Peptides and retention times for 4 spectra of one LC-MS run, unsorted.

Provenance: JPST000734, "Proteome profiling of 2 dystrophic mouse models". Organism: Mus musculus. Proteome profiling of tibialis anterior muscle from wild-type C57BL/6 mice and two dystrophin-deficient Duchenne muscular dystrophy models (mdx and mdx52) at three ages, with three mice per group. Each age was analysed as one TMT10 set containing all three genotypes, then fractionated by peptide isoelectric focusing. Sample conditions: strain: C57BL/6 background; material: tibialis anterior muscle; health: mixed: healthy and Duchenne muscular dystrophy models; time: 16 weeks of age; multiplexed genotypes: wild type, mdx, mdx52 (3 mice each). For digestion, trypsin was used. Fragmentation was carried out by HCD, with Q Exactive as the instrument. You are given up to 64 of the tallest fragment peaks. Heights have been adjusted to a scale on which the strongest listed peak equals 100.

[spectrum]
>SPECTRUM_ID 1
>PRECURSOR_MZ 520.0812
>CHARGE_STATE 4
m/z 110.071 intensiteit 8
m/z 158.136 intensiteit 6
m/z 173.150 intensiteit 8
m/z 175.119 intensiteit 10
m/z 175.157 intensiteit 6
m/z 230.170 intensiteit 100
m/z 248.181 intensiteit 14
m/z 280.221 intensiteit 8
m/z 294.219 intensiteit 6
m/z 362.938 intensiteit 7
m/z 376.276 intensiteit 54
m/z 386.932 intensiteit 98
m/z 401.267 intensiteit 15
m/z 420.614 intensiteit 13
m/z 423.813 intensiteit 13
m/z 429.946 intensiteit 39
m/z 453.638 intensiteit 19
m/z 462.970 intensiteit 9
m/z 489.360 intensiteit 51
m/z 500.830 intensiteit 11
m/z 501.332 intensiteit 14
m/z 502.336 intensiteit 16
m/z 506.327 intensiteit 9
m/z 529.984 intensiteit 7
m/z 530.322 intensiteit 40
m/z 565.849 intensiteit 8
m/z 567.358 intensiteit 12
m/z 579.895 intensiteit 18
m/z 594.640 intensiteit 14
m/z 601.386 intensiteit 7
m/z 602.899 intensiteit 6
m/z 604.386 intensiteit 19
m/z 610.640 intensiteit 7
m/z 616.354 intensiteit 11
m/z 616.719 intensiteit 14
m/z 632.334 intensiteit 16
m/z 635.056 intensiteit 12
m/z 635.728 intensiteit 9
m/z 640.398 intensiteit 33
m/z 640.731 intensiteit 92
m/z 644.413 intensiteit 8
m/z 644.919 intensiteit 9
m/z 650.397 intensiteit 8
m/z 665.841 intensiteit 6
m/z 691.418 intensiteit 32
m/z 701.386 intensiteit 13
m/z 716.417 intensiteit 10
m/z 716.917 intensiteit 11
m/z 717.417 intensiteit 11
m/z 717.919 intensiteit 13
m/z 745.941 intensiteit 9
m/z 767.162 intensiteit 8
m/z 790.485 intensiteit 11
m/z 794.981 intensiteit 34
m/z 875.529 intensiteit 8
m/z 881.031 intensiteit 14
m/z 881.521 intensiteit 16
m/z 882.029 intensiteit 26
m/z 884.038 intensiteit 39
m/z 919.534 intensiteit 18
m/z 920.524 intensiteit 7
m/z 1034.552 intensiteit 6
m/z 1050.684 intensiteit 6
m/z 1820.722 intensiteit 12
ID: (tmt)-K(tmt)VK(tmt)DEVSDLK(tmt)
ID confidence: confident
Matched peaks:
tag ion 230.170
b1++ 294.219
y1 376.276
b4+++ 386.932
b5+++ 429.946
b6+++ 462.970
y2 489.360
b8+++ 530.322
b4++ 579.895
y3 604.386
b5++ 644.413
b5++ iso1 644.919
y4 691.418
y9++ 745.941
y5 790.485
b8++ 794.981
y6 919.534
y6 iso1 920.524
y7 1034.552
RT (min): 125.2

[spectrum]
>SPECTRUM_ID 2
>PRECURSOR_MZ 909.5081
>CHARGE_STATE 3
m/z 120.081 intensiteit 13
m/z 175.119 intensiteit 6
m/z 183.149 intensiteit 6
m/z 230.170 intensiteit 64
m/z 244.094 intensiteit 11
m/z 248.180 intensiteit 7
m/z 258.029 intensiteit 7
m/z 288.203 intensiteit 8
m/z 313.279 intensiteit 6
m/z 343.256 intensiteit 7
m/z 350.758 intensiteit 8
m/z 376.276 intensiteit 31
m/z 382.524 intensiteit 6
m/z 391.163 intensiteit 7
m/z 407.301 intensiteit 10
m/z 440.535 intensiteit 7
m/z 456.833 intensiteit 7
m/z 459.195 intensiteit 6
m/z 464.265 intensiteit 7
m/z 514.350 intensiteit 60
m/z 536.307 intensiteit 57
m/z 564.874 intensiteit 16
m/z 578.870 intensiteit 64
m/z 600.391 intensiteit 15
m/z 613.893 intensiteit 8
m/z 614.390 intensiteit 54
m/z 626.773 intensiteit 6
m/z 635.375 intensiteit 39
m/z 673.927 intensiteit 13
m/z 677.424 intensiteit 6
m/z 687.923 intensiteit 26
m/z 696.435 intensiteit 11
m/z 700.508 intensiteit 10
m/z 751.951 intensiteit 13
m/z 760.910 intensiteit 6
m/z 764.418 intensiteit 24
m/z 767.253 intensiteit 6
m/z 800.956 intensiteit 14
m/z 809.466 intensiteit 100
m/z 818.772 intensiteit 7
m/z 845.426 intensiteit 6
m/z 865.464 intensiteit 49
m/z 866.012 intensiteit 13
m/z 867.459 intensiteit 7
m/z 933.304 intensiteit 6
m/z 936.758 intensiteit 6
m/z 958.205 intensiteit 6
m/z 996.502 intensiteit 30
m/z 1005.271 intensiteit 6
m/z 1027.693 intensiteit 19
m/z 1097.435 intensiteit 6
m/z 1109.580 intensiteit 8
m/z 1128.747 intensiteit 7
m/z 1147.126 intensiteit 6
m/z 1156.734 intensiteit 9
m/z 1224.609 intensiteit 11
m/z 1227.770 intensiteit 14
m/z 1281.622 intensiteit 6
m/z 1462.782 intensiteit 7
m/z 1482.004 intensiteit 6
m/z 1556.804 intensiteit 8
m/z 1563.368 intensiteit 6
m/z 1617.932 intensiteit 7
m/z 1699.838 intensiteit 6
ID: (tmt)-LK(tmt)LVDEAFQDLMTEVC(cam)K(tmt)
ID confidence: confident
Matched peaks:
Imm-F 120.081
tag ion 230.170
QD internal 244.094
b1 343.256
b2++ 350.758
y1 376.276
FQD internal 391.163
b3++ 407.301
b4++ 456.833
b5++ 514.350
y2 536.307
b6++ 578.870
b7++ 614.390
y3 635.375
b8++ 687.923
b2 700.508
b9++ 751.951
y4 764.418
b10-NH3++ 800.956
b10++ 809.466
y5 865.464
b11++ 866.012
y6 996.502
b5 1027.693
y7 1109.580
a6 1128.747
b6 1156.734
y8 1224.609
b7 1227.770
b10 1617.932
y12 1699.838
RT (min): 253.3

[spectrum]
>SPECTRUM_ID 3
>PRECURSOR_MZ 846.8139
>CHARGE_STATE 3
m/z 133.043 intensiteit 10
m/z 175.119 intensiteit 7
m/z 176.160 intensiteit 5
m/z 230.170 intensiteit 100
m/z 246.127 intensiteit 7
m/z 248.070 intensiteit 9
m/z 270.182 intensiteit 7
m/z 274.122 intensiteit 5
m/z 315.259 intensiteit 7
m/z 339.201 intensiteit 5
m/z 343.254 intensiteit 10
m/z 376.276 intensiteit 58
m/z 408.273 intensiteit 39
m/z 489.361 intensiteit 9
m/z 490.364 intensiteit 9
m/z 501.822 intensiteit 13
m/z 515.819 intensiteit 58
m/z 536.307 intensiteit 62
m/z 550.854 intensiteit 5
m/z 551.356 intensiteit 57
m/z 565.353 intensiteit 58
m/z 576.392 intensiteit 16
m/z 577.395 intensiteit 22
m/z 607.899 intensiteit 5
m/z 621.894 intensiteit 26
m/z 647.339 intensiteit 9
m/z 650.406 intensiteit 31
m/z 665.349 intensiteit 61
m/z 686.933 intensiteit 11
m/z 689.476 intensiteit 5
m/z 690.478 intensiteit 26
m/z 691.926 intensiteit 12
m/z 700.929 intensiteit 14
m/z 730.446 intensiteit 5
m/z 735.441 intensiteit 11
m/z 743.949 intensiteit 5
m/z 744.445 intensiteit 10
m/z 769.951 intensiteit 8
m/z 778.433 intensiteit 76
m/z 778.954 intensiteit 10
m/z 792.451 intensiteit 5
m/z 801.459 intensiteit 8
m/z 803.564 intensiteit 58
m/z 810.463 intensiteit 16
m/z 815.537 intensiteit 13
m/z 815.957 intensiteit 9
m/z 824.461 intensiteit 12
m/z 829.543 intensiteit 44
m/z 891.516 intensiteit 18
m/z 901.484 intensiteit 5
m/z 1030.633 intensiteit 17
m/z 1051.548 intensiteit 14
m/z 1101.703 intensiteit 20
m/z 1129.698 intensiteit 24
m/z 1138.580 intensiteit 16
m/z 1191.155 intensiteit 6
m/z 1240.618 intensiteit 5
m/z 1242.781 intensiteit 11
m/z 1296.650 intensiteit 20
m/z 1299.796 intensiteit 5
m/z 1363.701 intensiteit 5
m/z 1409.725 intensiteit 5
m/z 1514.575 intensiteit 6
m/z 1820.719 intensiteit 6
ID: (tmt)-LK(tmt)DTGGVLGTSC(cam)ILEC(cam)K(tmt)
ID confidence: confident
Matched peaks:
Imm-C(cam) 133.043
tag ion 230.170
C(cam)I-CO internal 246.127
SC(cam) internal 248.070
GVL internal 270.182
C(cam)I internal 274.122
a1 315.259
b1 343.254
y1 376.276
b3++ 408.273
b6++ 515.819
y2 536.307
b7++ 565.353
b8++ 621.894
y3-H2O 647.339
b9++ 650.406
y3 665.349
b10-H2O++ 691.926
b10++ 700.929
b11-H2O++ 735.441
b11++ 744.445
y4 778.433
b3 815.537
b12++ 824.461
y5 891.516
b6 1030.633
y6 1051.548
a7 1101.703
b7 1129.698
y7 1138.580
b8 1242.781
y9 1296.650
b9 1299.796
y10 1409.725
RT (min): 168.0

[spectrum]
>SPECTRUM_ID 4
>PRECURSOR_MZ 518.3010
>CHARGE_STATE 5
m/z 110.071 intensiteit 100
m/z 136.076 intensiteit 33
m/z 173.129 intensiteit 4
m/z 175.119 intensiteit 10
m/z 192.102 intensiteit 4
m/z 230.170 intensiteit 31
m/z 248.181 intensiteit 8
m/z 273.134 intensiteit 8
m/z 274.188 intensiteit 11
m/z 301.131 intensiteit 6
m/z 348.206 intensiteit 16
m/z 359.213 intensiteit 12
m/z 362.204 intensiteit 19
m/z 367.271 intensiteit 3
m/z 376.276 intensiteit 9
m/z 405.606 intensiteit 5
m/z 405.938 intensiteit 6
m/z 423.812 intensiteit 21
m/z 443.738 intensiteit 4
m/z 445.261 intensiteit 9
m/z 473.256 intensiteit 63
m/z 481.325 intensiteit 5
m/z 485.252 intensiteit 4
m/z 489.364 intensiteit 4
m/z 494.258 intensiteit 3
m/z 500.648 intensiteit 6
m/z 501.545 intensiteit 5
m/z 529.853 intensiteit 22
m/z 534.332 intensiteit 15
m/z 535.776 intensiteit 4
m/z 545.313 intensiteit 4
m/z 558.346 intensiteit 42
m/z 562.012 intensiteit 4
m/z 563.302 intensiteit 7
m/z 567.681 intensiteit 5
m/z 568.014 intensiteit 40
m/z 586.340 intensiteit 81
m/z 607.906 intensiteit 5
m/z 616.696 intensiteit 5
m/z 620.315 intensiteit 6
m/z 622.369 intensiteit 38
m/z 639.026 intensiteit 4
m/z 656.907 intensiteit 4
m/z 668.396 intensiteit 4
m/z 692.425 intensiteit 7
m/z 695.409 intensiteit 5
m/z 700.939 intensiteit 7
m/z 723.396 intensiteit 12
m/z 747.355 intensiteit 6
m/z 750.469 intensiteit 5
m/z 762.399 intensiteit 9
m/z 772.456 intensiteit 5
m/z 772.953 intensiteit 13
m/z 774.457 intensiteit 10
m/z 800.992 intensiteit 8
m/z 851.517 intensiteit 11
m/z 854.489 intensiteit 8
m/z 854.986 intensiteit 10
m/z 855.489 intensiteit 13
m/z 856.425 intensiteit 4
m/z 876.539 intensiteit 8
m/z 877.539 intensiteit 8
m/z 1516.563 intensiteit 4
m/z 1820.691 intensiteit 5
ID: (tmt)-ENLHYTTVADRPDIK(tmt)K(tmt)
ID confidence: confident
Matched peaks:
Imm-H 110.071
Imm-Y 136.076
tag ion 230.170
HY-CO internal 273.134
HY internal 301.131
b1 359.213
b4++ 362.204
y2++ 367.271
y1 376.276
y6+++ 405.606
y6+++ iso1 405.938
y3++ 423.812
b5++ 443.738
a2 445.261
b2 473.256
y4++ 481.325
b6-H2O++ 485.252
b6++ 494.258
y9+++ 500.648
y5++ 529.853
y10+++ 534.332
b7-H2O++ 535.776
a3 558.346
y11+++ 568.014
b3 586.340
y6++ 607.906
y12+++ 622.369
y7-NH3++ 656.907
y8-NH3++ 692.425
a4 695.409
y8++ 700.939
b4 723.396
y9++ 750.469
y10++ 800.992
y11++ 851.517
RT (min): 113.0